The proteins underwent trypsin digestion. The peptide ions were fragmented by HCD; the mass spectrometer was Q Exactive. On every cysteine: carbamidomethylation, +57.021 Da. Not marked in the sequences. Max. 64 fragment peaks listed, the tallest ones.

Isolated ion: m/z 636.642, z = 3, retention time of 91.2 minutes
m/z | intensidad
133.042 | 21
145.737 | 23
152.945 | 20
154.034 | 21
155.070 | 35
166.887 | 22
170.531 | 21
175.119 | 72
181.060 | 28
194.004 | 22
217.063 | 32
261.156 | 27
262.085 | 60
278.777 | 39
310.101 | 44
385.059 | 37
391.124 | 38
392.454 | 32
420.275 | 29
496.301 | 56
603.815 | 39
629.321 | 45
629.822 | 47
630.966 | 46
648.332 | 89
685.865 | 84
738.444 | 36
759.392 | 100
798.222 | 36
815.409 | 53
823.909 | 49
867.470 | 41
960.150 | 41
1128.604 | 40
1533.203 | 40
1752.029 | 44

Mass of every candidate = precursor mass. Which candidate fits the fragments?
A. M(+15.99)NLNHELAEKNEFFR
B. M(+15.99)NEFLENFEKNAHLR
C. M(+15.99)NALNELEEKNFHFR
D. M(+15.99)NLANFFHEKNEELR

Candidate B. The matched b and y ions number 3 for A, 11 for B, 3 for C and 3 for D.

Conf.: 99%
Marked peaks: 175.119 (y(1)); 262.085 (b(2)); 391.124 (b(3)); 496.301 (y(4)); 629.321 (y(10)++); 629.822 (y(10)++ 13C); 630.966 (parent-NH3+++); 685.865 (y(11)++); 738.444 (y(6)); 759.392 (y(12)++); 815.409 (y(13)-NH3++); 823.909 (y(13)++); 867.470 (y(7)); 1128.604 (y(9))